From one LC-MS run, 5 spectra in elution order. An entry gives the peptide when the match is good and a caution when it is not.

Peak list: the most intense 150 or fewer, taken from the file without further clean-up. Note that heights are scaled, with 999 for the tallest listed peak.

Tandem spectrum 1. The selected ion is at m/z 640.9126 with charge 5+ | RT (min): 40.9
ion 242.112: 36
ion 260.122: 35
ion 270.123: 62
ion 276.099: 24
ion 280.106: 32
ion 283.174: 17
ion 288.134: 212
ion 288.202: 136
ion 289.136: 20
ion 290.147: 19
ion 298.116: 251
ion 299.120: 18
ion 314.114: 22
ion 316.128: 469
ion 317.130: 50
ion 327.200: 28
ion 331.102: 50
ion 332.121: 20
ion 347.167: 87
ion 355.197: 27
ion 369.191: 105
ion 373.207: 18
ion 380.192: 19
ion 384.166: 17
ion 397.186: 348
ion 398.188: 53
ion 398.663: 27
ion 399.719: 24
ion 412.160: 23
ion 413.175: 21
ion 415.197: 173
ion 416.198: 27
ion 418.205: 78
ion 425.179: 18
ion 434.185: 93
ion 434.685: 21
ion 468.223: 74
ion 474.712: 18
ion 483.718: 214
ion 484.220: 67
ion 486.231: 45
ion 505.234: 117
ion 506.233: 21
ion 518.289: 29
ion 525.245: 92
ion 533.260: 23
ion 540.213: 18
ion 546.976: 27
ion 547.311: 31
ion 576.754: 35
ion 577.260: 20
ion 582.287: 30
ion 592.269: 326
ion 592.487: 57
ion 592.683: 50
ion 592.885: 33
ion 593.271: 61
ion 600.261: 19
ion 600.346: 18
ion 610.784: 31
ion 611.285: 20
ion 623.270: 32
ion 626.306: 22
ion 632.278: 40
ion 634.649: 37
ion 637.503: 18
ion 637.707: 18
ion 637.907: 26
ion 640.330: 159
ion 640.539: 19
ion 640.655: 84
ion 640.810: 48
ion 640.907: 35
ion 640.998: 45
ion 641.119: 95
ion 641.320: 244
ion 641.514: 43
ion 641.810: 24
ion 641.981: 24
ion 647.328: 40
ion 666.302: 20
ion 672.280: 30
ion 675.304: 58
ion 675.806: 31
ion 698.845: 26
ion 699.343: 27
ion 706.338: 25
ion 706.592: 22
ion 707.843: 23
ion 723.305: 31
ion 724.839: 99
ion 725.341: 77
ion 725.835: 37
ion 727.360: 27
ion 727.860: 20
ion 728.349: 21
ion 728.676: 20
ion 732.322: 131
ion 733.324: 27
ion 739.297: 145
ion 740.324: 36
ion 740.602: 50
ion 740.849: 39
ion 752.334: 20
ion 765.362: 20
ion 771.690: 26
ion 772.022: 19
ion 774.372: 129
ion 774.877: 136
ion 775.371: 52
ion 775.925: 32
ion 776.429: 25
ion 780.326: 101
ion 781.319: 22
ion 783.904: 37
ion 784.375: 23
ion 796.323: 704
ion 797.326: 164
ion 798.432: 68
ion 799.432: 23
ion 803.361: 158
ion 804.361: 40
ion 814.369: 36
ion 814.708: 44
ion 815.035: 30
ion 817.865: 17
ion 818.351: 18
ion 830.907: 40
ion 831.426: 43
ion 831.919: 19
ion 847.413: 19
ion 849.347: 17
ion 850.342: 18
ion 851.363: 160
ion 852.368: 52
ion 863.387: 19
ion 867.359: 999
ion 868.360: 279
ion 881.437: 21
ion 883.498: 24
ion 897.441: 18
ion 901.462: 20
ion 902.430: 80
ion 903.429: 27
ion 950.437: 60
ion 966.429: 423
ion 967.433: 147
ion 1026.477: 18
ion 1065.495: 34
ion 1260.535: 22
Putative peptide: LEHAEAKQHEDQSMIGHLQEELEEKNK [0.90]
PTMs: none; Residues the ladder does not order: L1-H3, A4-Q8, H9-S13, H17-Q19, E24-K27
Labelled peaks:
ion	m/z
b21^3 iso1	814.71
y5	647.33
y13^2	783.90
b21^3	814.37
precursor^5	640.91
y4	518.29
y11^2 iso1	699.34
y12^2	727.36
y11^2	698.85
precursor-NH3^5 iso2	637.91
b19^3	728.35
y12^2 iso1	727.86
b19^3 iso1	728.68
b13^2	752.33
y19^3	765.36
b3	380.19
precursor-NH3^5	637.50
precursor-NH3^5 iso1	637.71
b14^2	817.87
Probably mixed in: TGTIVVEGHELHDEDIR [z=3] - b3 260.12, y2 288.20, b4 373.21, y7 897.44, y8 1026.48

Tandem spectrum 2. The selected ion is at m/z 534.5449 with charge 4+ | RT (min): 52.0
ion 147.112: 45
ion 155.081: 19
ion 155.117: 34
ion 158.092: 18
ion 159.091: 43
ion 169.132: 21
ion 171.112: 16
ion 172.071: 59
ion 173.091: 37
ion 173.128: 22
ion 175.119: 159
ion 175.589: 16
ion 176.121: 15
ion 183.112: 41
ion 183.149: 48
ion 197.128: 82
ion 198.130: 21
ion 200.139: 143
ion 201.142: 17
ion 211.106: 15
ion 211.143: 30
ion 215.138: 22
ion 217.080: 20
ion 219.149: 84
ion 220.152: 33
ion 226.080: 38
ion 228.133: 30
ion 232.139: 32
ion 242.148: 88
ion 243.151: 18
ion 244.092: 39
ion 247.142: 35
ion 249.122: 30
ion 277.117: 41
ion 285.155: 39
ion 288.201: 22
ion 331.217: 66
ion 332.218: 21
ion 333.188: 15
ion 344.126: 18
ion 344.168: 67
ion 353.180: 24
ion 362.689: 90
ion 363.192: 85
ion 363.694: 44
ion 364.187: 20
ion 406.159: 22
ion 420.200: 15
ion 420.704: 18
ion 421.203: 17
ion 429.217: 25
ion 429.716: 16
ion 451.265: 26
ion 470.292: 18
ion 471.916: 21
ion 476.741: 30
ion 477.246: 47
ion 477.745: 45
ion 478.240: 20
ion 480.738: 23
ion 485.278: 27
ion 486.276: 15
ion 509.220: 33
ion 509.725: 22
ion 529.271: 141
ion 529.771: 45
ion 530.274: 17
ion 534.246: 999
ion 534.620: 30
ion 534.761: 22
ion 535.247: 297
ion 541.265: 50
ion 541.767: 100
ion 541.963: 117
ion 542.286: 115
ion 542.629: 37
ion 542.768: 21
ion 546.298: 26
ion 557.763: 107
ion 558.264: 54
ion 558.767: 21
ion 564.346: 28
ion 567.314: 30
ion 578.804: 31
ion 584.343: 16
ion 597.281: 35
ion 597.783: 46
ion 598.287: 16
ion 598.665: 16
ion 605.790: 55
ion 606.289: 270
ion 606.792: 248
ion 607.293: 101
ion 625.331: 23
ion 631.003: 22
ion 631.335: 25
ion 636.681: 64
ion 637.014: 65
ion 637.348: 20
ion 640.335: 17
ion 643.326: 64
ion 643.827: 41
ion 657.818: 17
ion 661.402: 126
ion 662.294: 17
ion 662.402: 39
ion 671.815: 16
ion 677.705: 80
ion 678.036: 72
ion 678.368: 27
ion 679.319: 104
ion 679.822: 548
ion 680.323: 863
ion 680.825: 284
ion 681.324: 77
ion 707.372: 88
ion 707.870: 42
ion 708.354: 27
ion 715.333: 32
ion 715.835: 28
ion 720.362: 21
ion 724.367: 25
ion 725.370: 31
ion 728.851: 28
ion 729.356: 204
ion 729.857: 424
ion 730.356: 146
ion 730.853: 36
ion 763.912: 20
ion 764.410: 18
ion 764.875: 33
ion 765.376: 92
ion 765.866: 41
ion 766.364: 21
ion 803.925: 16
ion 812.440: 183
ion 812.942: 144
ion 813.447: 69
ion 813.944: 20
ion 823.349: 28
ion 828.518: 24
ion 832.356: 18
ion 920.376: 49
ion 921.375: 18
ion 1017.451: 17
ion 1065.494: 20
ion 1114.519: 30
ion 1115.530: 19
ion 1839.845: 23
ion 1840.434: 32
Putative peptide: NLNGLPIKEVPSLERNEGR [0.99]
PTMs: none; Residues the ladder does not order: N1-L2, G4-L5, S12-E17
Labelled peaks:
ion	m/z
y14^2	812.44
y1	175.12
y14^2 iso1	812.94
a2	200.14
y9^2	529.27
y14^3	541.96
y12^2	707.37
y14^2 iso2	813.45
y17^3 iso1	637.01
y11^2	643.33
y17^3	636.68
y9^2 iso1	529.77
y12^2 iso1	707.87
y11^2 iso1	643.83
y2	232.14
y10^2	578.80
b2	228.13
y11^3	429.22
y9^3	353.18
y8^2	480.74
y12^3	471.92
y14^2 iso3	813.94
y17^3 iso2	637.35
y13^2	763.91
y1-NH3	158.09
y13^2 iso1	764.41
a2 iso1	201.14
y9^2 iso2	530.27
y14-NH3^2	803.93
y16^3	598.67
y1 iso1	176.12
b2-NH3	211.11

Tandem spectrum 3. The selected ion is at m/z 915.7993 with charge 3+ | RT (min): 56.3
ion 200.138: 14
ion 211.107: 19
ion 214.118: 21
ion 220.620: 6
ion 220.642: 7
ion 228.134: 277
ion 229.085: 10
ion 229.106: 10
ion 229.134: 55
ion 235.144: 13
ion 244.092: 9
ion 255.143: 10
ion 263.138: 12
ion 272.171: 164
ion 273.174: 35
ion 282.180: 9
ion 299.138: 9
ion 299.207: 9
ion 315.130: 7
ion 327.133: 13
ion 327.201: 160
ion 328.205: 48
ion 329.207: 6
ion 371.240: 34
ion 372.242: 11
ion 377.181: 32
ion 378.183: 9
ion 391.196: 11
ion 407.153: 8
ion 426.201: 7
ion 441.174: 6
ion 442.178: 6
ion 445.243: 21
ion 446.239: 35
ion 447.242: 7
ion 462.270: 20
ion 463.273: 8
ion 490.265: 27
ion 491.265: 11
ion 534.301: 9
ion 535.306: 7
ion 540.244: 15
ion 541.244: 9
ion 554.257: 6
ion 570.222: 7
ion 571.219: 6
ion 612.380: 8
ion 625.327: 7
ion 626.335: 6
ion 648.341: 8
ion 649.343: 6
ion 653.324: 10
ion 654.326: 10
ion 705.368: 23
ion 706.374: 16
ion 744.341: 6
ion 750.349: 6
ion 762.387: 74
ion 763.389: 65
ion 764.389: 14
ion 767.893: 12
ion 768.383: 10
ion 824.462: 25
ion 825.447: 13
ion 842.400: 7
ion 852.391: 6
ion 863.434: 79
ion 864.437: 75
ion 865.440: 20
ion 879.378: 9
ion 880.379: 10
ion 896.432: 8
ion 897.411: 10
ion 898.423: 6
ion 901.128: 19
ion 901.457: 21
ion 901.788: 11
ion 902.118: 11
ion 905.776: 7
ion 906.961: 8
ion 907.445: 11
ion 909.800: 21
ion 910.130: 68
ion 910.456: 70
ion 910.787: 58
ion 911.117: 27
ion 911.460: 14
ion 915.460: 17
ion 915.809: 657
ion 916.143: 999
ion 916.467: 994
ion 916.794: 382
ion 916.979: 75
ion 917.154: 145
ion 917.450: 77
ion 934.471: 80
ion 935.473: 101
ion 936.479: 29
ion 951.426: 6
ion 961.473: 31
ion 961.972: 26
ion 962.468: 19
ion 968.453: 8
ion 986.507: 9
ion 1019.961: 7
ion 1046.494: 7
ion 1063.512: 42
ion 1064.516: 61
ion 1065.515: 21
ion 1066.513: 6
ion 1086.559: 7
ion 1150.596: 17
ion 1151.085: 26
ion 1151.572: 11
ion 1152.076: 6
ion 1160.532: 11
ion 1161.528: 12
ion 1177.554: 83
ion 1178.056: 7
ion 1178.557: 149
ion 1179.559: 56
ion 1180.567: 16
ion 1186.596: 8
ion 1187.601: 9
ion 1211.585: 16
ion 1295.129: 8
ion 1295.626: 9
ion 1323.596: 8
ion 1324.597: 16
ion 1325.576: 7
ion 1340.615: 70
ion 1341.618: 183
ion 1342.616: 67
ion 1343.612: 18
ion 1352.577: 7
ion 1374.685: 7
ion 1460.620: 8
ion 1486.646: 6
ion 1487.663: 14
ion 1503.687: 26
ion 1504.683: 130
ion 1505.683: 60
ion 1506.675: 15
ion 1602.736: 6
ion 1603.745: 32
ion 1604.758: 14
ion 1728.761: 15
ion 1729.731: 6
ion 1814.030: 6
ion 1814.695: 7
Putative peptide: RLQITPDSNGEQFSSLIQREPSSR [0.60]
Labelled peaks:
ion	m/z
b17-NH3^2	935.47
precursor-NH3^3	910.13
y4	446.24
y17^2	961.47
y17^2 iso1	961.97
b7	824.46
precursor-H2O^3	909.80
y17^2 iso2	962.47
b20^2	1150.60
b11	1211.59
y13^2	767.89
y23^2 iso1	1295.63
y9-H2O^2	534.30
y23^2	1295.13
b5	612.38
y4 iso1	447.24
y7-NH3	842.40
Probably mixed in: INVYYNEATGGNYVPR [z=2] - b2 228.13, y2 272.17, b3 327.20, y3 371.24, b4 490.27, y5 648.34, b5 653.32, y6 705.37, y7 762.39, y8 863.43, y9 934.47, y10 1063.51, y11 1177.55, y12 1340.62, y13 1503.69

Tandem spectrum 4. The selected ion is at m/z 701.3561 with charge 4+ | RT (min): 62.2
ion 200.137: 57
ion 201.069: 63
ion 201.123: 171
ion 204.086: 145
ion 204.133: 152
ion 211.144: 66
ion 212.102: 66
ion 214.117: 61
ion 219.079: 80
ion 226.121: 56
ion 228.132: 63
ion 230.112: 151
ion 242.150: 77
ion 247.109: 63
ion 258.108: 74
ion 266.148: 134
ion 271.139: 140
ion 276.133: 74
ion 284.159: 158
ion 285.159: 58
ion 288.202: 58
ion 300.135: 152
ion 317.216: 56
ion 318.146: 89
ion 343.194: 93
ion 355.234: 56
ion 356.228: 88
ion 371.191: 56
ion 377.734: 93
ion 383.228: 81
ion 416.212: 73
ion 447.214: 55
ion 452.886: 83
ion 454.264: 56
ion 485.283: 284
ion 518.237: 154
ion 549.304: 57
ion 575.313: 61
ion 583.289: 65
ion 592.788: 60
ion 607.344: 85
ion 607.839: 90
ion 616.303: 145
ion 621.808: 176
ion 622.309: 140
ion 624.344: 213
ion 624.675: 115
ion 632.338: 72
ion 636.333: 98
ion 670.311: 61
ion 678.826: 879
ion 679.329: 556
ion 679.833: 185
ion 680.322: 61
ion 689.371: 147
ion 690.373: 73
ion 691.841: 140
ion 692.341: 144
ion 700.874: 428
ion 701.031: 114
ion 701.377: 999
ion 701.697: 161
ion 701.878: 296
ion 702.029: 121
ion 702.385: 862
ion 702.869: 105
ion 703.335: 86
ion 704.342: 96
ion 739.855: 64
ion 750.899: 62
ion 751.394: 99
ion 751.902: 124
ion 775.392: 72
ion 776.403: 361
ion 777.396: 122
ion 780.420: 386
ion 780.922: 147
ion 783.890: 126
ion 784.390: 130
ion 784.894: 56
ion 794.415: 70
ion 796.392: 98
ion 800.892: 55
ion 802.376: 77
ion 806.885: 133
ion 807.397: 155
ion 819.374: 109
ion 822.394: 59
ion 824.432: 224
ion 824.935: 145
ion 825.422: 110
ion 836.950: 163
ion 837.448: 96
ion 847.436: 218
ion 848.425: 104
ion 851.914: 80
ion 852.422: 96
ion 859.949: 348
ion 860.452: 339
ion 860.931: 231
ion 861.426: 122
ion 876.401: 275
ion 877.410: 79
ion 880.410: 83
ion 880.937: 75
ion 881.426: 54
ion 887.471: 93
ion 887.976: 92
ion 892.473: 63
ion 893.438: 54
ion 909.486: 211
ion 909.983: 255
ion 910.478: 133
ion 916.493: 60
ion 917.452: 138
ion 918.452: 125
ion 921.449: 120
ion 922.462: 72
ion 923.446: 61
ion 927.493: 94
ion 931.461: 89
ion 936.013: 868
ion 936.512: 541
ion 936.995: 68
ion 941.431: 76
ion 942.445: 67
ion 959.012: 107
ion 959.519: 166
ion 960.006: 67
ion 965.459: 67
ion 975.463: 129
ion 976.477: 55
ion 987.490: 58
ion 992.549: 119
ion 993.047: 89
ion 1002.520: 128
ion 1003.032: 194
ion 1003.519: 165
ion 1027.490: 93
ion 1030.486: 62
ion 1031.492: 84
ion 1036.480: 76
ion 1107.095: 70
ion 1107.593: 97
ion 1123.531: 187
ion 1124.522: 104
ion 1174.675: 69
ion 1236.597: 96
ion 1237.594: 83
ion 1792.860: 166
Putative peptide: ATKDPSRVGDSQNPLLSDGDLSTMIGK [0.90]
PTMs: none; Residues the ladder does not order: A1-D4, P5-Q12, P14-L15, G19-D20, T23-M24, G26-K27
Labelled peaks:
ion	m/z
b13^2	678.83
b13^2 iso1	679.33
y11	1123.53
b13^2 iso2	679.83
b12^2	621.81
b3-NH3	284.16
y2	204.13
b12^2 iso1	622.31
y5-H2O^2	266.15
b15^2 iso1	784.39
b15^2	783.89
y9	921.45
y6	636.33
y23^3	796.39
y12	1236.60
b20^2	1027.49
b13^3	452.89
y12 iso1	1237.59
y10	1036.48
b4	416.21
b15-NH3^2	775.39
y19-H2O^2	965.46
b13-NH3^2	670.31
y5	549.30
b15^2 iso2	784.89
y3	317.22

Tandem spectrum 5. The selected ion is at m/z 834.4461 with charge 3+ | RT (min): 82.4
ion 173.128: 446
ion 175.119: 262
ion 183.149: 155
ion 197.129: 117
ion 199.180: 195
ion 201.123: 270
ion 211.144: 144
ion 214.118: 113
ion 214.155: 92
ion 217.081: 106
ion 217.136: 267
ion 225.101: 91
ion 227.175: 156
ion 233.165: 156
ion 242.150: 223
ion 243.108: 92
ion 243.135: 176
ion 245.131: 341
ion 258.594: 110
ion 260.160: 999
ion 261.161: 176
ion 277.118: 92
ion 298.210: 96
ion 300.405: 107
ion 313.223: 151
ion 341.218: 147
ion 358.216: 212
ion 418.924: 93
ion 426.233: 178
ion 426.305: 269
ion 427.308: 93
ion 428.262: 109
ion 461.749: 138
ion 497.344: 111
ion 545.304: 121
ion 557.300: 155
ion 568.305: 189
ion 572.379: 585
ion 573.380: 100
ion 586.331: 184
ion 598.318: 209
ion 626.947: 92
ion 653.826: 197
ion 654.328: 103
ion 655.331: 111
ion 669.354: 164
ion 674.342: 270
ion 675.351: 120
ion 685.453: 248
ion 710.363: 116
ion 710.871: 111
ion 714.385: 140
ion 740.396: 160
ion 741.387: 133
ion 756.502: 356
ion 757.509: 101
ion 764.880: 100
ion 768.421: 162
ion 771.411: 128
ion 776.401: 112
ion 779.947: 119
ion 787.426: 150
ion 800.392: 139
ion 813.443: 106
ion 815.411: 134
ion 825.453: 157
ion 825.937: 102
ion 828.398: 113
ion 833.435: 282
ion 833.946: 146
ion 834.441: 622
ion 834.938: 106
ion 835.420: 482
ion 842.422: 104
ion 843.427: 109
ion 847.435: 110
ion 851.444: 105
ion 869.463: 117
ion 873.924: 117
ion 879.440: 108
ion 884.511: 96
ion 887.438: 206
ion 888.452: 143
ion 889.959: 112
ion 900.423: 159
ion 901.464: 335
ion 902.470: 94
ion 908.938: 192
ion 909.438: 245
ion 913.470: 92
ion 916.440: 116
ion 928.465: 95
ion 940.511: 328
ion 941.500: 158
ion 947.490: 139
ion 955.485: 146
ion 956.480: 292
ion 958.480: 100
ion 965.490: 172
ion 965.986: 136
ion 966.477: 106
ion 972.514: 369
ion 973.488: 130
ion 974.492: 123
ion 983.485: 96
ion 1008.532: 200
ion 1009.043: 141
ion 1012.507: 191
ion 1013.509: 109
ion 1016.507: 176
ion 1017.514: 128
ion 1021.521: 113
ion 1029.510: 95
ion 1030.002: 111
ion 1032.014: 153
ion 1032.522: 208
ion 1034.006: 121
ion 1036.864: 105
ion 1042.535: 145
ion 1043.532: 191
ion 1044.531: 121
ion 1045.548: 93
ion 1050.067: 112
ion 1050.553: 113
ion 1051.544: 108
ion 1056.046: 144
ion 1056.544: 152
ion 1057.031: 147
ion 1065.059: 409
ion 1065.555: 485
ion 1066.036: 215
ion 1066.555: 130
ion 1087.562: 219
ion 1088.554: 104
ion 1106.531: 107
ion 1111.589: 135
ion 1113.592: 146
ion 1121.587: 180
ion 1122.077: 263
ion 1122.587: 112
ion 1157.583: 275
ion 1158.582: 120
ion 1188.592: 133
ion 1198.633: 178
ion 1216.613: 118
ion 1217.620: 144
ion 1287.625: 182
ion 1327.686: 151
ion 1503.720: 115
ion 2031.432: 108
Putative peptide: TVKGPDGLTAFEATDNQAIKALLQ [0.99]
PTMs: none; Residues the ladder does not order: T1-V2, K3-P5, A13-D15, N16-Q17, L23-Q24
Labelled peaks:
ion	m/z
y2	260.16
precursor^3	834.44
y5	572.38
b21^2 iso1	1065.56
a2	173.13
b21^2	1065.06
y7	756.50
b10	940.51
b19-H2O^2	956.48
b2	201.12
int IKAL	426.31
y6	685.45
b18^2 iso1	909.44
b5^2	242.15
b11	1087.56
b6	598.32
b18^2	908.94
b22^2	1121.59
b9-H2O^2	426.23
b12-H2O	1198.63
y2-NH3	243.14
y2 iso1	261.16
b19^2	965.49
b8	768.42
b18-NH3^2	900.42
b21-H2O^2 iso1	1056.54
int AIK	313.22
b12 iso1	1217.62
b21-H2O^2	1056.05
b16-H2O^2	800.39
b10-H2O^2	461.75
b19^2 iso1	965.99
b12	1216.61
b9	869.46
b15	1503.72
b7	655.33
b9-H2O	851.44
y7 iso1	757.51
y5 iso1	573.38
int ALL	298.21
b20^2	1029.51
int IKAL iso1	427.31

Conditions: Species sampled: Homo sapiens. Sample conditions: strain: HEK293; material: cell lysate; extract: GFP-Trap affinity pull-down. Enzymatic digestion was performed using trypsin. Spectra were recorded on Q Exactive HF-X using HCD fragmentation.